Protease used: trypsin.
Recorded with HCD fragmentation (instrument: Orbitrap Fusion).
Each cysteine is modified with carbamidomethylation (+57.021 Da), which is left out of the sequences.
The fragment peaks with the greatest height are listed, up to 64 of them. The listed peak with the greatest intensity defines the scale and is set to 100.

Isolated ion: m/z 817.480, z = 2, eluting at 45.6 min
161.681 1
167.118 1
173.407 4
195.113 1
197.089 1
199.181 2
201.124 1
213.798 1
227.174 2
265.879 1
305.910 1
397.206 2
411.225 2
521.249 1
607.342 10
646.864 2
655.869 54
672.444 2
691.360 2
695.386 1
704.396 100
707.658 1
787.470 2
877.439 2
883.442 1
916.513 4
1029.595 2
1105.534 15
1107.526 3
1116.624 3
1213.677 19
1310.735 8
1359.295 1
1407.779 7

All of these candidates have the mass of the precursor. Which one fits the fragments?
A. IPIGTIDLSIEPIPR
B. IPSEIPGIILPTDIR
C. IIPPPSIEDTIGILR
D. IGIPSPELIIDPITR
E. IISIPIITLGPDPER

The answer is C. Matched b and y ion counts: 2 for A, 0 for B, 12 for C, 0 for D and 3 for E.

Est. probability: 99%
Assigned peaks: y6 = 672.444; y7 +D = 787.470; y8 +E = 916.513; y9 +I = 1029.595; y10 +S = 1116.624; y11 +P = 1213.677; y11^2 = 607.342; y12 +P = 1310.735; y12^2 = 655.869; y13 +P = 1407.779; y13^2 = 704.396; b2 +II = 227.174; y12-H2O^2 = 646.864; y13-H2O^2 = 695.386; a2 = 199.181; int PP-CO = 167.118; int PP = 195.113; int SI = 201.124